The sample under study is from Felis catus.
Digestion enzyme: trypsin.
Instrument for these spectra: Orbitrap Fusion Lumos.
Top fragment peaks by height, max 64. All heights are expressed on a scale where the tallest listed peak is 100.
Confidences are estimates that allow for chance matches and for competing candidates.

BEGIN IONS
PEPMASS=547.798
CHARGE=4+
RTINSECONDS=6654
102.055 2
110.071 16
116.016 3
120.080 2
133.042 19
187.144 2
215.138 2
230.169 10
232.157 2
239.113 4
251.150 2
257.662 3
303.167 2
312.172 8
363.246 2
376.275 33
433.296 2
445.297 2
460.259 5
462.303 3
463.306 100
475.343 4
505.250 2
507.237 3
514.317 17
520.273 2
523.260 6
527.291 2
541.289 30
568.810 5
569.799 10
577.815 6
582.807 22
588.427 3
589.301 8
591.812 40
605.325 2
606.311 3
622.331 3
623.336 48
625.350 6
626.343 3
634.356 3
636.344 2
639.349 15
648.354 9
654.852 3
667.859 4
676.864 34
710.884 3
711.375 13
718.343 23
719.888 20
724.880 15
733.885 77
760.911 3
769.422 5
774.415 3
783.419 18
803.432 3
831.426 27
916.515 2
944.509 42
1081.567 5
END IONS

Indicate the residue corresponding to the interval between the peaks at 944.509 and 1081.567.
The separation is 137.058, consistent with histidine (H) at residue mass 137.059.

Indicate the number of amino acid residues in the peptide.
It has 15 residues.

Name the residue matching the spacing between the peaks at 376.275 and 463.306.
Between the peaks lies a gap of 87.031, matching serine (S), for which the residue mass is 87.032.

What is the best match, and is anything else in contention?
1. (+229.16)-TEEEIIHTLGNVC(+57.02)SK(+229.16), probability 0.99

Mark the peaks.
- y2, 463.306
- b11++, 733.885
- y3, 623.336
- b6, 944.509
- b8++, 591.812
- b10++, 676.864
- y1, 376.275
- b7++, 541.289
- b5, 831.426
- b4, 718.343
- b8-H2O++, 582.807
- imm C(cam), 133.042
- b12++, 783.419
- imm H, 110.071
- b9-H2O++, 639.349
- b11-H2O++, 724.880
- intact tag, 230.169
- b9++, 648.354
- y3++, 312.172
- b3, 589.301
- b7, 1081.567
- b2, 460.259
- b10-H2O++, 667.859
- internal HT, 239.113
- b12-H2O++, 774.415
- a5, 803.432
- y3-NH3, 606.311
- imm E, 102.055
- y2-H2O, 445.297
- y2++, 232.157
- y3-H2O, 605.325
- internal TL, 215.138
- a6, 916.515
- y3-H2O++, 303.167
- internal IH, 251.150
- internal TL-CO, 187.144

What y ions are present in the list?
y1, y2 and y3.

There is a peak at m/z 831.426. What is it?
Ion: b5. m/z: 831.426. Corresponds to the first 5 residues (TEEEI), charge 1+.

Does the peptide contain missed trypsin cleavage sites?
No missed cleavages.